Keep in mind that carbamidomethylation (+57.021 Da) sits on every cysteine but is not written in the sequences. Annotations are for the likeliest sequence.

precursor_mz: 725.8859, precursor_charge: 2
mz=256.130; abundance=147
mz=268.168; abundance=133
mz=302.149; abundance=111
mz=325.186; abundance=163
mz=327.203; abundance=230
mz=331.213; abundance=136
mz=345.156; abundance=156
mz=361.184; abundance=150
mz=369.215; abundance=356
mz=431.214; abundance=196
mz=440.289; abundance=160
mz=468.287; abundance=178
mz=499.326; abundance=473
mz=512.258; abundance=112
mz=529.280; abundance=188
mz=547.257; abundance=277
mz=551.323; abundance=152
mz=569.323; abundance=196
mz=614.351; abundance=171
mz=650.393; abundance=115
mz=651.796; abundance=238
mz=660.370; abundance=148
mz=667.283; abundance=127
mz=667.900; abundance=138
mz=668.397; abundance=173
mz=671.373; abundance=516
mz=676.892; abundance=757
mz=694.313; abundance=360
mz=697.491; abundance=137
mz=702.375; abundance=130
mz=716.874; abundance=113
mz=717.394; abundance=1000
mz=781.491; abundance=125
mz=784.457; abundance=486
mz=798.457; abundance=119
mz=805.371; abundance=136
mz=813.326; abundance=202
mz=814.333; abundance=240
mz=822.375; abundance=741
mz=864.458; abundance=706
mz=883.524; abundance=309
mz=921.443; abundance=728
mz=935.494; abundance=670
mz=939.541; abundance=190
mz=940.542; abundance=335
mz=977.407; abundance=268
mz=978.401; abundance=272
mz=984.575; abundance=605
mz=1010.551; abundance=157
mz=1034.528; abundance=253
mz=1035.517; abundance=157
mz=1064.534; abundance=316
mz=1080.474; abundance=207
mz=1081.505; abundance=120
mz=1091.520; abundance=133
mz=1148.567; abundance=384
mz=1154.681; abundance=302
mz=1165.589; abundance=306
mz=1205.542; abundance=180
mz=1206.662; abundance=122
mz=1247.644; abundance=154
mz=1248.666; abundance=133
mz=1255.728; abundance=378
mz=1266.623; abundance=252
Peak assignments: 331.213 y3, 660.370 y6, 717.394 y7, 864.458 y8, 935.494 y9, 1064.534 y10, 1165.589 y11, 1266.623 y12, 529.280 y5-18, 1148.567 y11-17, 268.168 b3-18, 369.215 b4-18, 716.874 p-18^2
Proposed sequence: ALTTEAFGLTDVGR (90%)
Elemental formula: C63H103N17O22
Error: +7.5 ppm
Share of listed intensity explained: 27%
Measured neutral mass: 1449.757 Da
Order not fixed by the main ion series: A1-L2, L9-D11, V12-R14
Likely interfering peptide: AMVNLVQFGEGER [z=2] - 361.184 y3, 694.313 y6, 822.375 y7, 921.443 y8, 1034.528 y9, 1247.644 y11

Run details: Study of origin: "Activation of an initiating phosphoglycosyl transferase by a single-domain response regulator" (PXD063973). Source species: Myxococcus xanthus DK 1622. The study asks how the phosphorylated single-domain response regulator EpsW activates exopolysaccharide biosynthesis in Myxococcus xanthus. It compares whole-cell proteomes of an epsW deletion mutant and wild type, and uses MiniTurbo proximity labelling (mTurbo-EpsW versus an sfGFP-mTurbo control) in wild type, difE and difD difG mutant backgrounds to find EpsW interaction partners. Sample conditions: strain: DK1622 background; material: cells. The enzyme used for digestion was trypsin. How were the spectra acquired? On Orbitrap Exploris 480, using HCD.